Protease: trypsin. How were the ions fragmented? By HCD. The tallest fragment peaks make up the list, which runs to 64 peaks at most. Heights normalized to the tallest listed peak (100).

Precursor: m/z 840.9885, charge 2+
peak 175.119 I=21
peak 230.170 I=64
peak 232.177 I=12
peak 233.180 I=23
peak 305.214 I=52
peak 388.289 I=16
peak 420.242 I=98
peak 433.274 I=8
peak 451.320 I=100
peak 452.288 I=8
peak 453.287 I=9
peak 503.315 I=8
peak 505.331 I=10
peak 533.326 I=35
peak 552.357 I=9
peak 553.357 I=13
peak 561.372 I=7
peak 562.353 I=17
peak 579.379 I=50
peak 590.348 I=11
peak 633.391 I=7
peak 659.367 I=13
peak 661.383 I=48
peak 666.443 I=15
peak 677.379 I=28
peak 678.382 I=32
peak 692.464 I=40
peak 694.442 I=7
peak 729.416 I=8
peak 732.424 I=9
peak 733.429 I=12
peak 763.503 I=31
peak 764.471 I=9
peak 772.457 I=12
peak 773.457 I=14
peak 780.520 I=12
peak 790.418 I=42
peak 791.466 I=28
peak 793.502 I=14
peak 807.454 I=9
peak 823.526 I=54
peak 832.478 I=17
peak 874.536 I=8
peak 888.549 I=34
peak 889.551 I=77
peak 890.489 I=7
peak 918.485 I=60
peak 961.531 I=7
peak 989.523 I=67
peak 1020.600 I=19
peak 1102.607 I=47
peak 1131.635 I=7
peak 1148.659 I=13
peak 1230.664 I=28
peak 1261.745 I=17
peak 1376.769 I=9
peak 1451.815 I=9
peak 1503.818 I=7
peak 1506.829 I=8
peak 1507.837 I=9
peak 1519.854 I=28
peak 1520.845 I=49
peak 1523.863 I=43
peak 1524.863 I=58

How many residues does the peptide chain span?
9 residues.

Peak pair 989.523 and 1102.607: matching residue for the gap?
Gap of 113.084 observed, consistent with residue mass 113.084 for leucine or isoleucine (L/I).

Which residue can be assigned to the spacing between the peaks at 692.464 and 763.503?
gap=71.039; residue=alanine (A); residue mass=71.037

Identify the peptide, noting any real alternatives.
[TMTpro]-DIQEQALQK[TMTpro]
Chance of being right: 0.90

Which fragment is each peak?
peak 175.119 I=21 ?
peak 230.170 I=64 ?
peak 232.177 I=12 ?
peak 233.180 I=23 ?
peak 305.214 I=52 cleaved tag
peak 388.289 I=16 ?
peak 420.242 I=98 b1
peak 433.274 I=8 ?
peak 451.320 I=100 y1
peak 452.288 I=8 ?
peak 453.287 I=9 ?
peak 503.315 I=8 ?
peak 505.331 I=10 a2
peak 533.326 I=35 b2
peak 552.357 I=9 ?
peak 553.357 I=13 ?
peak 561.372 I=7 y2-H2O
peak 562.353 I=17 y2-NH3
peak 579.379 I=50 y2
peak 590.348 I=11 ?
peak 633.391 I=7 a3
peak 659.367 I=13 ?
peak 661.383 I=48 b3
peak 666.443 I=15 ?
peak 677.379 I=28 ?
peak 678.382 I=32 ?
peak 692.464 I=40 y3
peak 694.442 I=7 ?
peak 729.416 I=8 ?
peak 732.424 I=9 ?
peak 733.429 I=12 ?
peak 763.503 I=31 y4
peak 764.471 I=9 ?
peak 772.457 I=12 ?
peak 773.457 I=14 ?
peak 780.520 I=12 ?
peak 790.418 I=42 ?
peak 791.466 I=28 ?
peak 793.502 I=14 ?
peak 807.454 I=9 ?
peak 823.526 I=54 ?
peak 832.478 I=17 parent-NH3²⁺
peak 874.536 I=8 y5-NH3
peak 888.549 I=34 ?
peak 889.551 I=77 ?
peak 890.489 I=7 a5
peak 918.485 I=60 b5
peak 961.531 I=7 a6
peak 989.523 I=67 b6
peak 1020.600 I=19 y6
peak 1102.607 I=47 b7
peak 1131.635 I=7 y7-NH3
peak 1148.659 I=13 y7
peak 1230.664 I=28 b8
peak 1261.745 I=17 y8
peak 1376.769 I=9 ?
peak 1451.815 I=9 ?
peak 1503.818 I=7 ?
peak 1506.829 I=8 ?
peak 1507.837 I=9 ?
peak 1519.854 I=28 ?
peak 1520.845 I=49 ?
peak 1523.863 I=43 ?
peak 1524.863 I=58 ?